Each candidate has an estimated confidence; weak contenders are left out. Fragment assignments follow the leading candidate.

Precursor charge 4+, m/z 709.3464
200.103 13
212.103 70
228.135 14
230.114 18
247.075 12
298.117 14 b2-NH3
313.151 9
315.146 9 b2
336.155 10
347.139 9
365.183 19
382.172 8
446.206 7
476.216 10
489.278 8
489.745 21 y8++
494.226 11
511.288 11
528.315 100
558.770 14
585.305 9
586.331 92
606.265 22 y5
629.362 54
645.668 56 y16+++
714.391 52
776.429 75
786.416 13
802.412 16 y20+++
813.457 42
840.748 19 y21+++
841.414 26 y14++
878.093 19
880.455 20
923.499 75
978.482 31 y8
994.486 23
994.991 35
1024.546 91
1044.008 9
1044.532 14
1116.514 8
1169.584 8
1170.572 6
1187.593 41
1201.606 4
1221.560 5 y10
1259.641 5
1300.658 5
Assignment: WQDIQNDPRYAILNEPFKGEMNR
How sure: good
Elemental formula: C125H188N36O38S; Backbone bonds with an ion: 7 of 22; Protein match: Chromodomain-helicase-DNA-binding protein 4 (Chd4, Q6PDQ2); Species: Mus musculus; Precursor neutral mass: 2833.356 Da; Order not shown by the fragments: W1-Q2, I4-D7, P8-R9, Y10-L13, N14-E15, P16-K18, G19-R23
Likely co-fragmented peptide: GTAYTFFTPGNLK [z=2] - 230.114 [b3] | 494.226 [b5] | 528.315 [y5] | 629.362 [y6] | 776.429 [y7] | 923.499 [y8] | 1024.546 [y9]

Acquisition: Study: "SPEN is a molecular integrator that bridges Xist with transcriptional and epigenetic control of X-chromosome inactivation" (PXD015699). The sample is from Mus musculus. Experimental condition: material: nuclear extract; extract: GFP-trap immunoprecipitate. Proteins were subjected to digestion with trypsin. The measurements used Q Exactive HF-X as the mass spectrometer and HCD for fragmentation.